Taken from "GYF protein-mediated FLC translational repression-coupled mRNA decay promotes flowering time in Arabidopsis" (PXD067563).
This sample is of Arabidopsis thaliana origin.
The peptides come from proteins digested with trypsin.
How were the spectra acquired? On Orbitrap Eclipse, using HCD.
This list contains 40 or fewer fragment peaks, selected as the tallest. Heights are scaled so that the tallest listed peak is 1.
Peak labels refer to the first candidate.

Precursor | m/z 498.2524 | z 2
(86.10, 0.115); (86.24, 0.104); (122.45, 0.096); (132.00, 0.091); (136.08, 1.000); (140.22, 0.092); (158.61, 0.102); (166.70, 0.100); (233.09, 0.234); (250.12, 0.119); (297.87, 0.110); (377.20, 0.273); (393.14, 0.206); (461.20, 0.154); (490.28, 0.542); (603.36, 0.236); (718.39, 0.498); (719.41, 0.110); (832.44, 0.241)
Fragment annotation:
y3	377.20
y4	490.28
y5	603.36
y6	718.39
y7	832.44
b3	393.14
a2	250.12
imm. L/I	86.10
imm. Y	136.08
Peptide matches:
* YNDIIMAR: 99%
Calculated monoisotopic mass: 994.4906 Da
Precursor mass error: -0.4 ppm
Share of listed intensity explained: 73%
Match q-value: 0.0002
Observed mass: 994.490 Da
Residues the ladder does not order: M6-R8